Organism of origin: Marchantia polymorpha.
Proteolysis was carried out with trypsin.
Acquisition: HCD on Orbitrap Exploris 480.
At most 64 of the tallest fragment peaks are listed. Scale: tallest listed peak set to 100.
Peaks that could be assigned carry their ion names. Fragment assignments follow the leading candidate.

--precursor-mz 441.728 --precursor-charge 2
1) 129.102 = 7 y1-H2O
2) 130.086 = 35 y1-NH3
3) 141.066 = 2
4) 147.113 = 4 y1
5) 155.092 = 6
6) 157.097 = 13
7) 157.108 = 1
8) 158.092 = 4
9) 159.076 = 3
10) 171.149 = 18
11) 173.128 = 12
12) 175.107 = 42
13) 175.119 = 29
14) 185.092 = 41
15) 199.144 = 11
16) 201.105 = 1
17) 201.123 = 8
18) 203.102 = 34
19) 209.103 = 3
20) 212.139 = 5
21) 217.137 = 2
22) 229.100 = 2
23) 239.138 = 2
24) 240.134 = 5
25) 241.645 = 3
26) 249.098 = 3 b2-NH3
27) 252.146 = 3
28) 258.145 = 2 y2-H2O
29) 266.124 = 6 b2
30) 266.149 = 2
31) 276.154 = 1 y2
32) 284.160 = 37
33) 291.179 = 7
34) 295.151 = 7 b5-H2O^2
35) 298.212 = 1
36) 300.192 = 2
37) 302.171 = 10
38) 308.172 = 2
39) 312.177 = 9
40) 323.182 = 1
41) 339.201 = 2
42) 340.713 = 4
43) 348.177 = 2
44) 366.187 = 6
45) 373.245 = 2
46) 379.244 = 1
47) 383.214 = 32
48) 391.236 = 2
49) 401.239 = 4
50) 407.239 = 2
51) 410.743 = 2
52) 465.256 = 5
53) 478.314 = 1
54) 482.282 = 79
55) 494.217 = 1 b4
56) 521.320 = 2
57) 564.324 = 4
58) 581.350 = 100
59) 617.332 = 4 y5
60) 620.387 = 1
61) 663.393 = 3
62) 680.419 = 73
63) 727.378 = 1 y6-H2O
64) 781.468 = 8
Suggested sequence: HQPMLEK
Reliability: fairly high, 90%
Not ruled out: none in contention
PTMs: none; Elemental formula: C38H63N11O11S; Monoisotopic mass: 881.4429 Da; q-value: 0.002; From protein: Coatomer subunit gamma (AXG93_2839s1150, A0A176VDS9); Position in protein: 591-597; Organism: Marchantia polymorpha; Order not fixed by the main ion series: H1-Q2, P3-M4
Likely also present: TTVVVAHR/2 at m/z 441.76, with 175.119 y1, 203.102 b2, 302.171 b3, 312.177 y2, 383.214 y3, 401.239 b4, 482.282 y4, 581.350 y5, 680.419 y6, 781.468 y7